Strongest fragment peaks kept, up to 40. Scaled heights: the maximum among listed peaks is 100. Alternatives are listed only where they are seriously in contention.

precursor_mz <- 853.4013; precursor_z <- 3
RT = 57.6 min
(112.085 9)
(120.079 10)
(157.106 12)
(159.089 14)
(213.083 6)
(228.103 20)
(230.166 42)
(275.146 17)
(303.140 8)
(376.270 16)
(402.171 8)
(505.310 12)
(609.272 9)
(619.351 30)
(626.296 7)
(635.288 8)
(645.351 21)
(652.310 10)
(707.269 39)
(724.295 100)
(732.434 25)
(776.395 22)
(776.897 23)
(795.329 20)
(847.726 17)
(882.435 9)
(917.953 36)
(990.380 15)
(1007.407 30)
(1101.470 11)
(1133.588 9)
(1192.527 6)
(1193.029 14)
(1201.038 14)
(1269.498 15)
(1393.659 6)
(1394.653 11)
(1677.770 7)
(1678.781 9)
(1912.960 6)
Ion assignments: [(724.295, "b(6)"), (230.166, "intact tag"), (707.269, "b(6)-NH3"), (917.953, "y(13)++"), (1007.407, "b(9)"), (619.351, "y(3)"), (732.434, "y(4)"), (776.897, "y(10)++ isotope"), (776.395, "y(10)++"), (645.351, "y(8)++"), (795.329, "b(7)"), (847.726, "precursor-NH3+++"), (376.270, "y(1)"), (990.380, "b(9)-NH3"), (1269.498, "b(11)"), (159.089, "immonium W"), (1193.029, "y(18)-NH3++"), (505.310, "y(2)"), (120.079, "immonium F"), (1133.588, "y(7)"), (882.435, "y(12)++"), (609.272, "b(5)"), (112.085, "immonium R-NH3"), (402.171, "internal-SQW"), (303.140, "b(2)-NH3"), (213.083, "internal-PD")]
Interpretation: RYTMGDAPDFDRSQWLNEK(+229.16) - 0.99
Modified residues: a TMT 6/10/11-plex tag on K19 | Theoretical neutral mass: 2557.2223 Da | Precursor neutral mass: 2557.182 Da | Order not fixed by the main ion series: R1-G5, P8-D9, F10-D11, S13-W15

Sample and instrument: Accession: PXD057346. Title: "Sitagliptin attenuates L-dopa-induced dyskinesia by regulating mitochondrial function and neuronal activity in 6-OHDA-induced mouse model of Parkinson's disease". The analysed material came from Mus musculus. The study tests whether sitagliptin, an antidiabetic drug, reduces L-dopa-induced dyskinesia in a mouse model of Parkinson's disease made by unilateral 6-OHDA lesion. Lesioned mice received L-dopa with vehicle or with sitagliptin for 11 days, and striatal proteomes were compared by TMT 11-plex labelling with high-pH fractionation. Sample details: run type: fraction series; material: striatum; mixed conditions: vehicle + L-dopa and sitagliptin + L-dopa; fraction: fraction 11. Proteins were digested with trypsin. Acquisition: HCD on Orbitrap Exploris 240.